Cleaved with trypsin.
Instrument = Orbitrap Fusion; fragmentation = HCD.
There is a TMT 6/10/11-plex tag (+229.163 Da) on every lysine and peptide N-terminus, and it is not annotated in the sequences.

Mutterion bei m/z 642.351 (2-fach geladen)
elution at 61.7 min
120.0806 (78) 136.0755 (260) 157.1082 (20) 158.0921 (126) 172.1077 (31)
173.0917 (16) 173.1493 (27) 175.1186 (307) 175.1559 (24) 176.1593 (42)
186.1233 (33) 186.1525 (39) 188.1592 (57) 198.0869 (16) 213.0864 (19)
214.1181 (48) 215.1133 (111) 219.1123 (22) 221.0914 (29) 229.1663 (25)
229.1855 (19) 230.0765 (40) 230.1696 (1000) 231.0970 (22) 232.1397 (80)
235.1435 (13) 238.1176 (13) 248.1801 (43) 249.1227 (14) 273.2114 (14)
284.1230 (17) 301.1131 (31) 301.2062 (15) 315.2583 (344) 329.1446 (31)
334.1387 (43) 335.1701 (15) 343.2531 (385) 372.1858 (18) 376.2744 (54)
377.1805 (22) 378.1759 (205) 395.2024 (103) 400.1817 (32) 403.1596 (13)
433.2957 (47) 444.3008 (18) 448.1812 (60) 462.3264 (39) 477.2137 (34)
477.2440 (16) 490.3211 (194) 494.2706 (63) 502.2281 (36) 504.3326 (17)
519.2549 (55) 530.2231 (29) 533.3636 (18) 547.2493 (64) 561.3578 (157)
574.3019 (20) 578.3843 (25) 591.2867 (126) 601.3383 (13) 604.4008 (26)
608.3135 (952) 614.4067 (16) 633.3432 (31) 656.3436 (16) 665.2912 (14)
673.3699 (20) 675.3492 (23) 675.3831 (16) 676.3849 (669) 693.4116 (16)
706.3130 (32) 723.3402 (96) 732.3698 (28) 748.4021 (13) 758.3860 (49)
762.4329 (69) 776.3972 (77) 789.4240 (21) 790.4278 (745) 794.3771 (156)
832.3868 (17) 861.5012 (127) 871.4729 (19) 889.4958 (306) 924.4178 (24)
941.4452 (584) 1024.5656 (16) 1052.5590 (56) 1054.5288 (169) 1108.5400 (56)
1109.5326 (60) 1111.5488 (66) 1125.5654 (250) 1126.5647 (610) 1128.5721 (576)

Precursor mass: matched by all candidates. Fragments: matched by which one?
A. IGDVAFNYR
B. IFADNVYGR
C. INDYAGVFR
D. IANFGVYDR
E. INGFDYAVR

Candidate B, IFADNVYGR. b and y ion matches: 3 for A, 15 for B, 3 for C, 3 for D and 3 for E.

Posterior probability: 0.99
Peak annotations: y1 at 175.1186 | y2 at 232.1397 | y3 at 395.2024 | y4 at 494.2706 | y5 at 608.3135 | y6 at 723.3402 | y7 at 794.3771 | y8 at 941.4452 | b1 at 343.2531 | b2 at 490.3211 | b3 at 561.3578 | b4 at 676.3849 | b5 at 790.4278 | b6 at 889.4958 | b7 at 1052.5590 | y1-H2O at 157.1082 | y1-NH3 at 158.0921 | y2-NH3 at 215.1133 | y3-NH3 at 378.1759 | y4-NH3 at 477.2440 | y5-NH3 at 591.2867 | y6-NH3 at 706.3130 | y8-NH3 at 924.4178 | a1 at 315.2583 | a2 at 462.3264 | a3 at 533.3636 | a5 at 762.4329 | a6 at 861.5012 | a7 at 1024.5656 | parent-H2O++ at 633.3432 | int. NV-CO at 186.1233 | int. NV at 214.1181 | int. FA at 219.1123 | int. YG at 221.0914 | int. DN at 230.0765 | int. ADN at 301.1131 | int. DNV at 329.1446 | int. FAD at 334.1387 | int. NVY at 377.1805 | int. ADNV at 400.1817 | int. FADN at 448.1812 | imm(F) at 120.0806 | imm(Y) at 136.0755 | tag ion at 230.1696